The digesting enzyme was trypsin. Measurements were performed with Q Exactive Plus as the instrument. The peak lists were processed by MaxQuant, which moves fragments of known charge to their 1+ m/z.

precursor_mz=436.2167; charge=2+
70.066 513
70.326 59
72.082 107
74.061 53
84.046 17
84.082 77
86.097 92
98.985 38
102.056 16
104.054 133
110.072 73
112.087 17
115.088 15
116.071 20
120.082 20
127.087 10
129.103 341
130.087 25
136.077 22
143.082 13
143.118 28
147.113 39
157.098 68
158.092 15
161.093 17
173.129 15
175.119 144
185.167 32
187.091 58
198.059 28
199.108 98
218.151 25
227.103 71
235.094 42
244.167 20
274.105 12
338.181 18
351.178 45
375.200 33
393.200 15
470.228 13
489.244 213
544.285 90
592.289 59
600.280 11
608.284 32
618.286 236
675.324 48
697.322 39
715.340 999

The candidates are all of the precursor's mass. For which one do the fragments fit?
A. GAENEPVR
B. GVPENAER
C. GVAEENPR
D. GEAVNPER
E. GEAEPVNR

GVPENAER (B).

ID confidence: high, 99%
Fragment matches: 70.066 (immonium P), 72.082 (immonium V), 84.046 (immonium E-H2O), 102.056 (immonium E), 112.087 (immonium R-NH3), 129.103 (a2), 157.098 (b2), 158.092 (y1-NH3), 175.119 (y1), 199.108 (int(PE-CO)), 227.103 (int(PE)), 375.200 (y3), 489.244 (y4), 600.280 (y5-H2O), 618.286 (y5), 697.322 (b7), 715.340 (y6)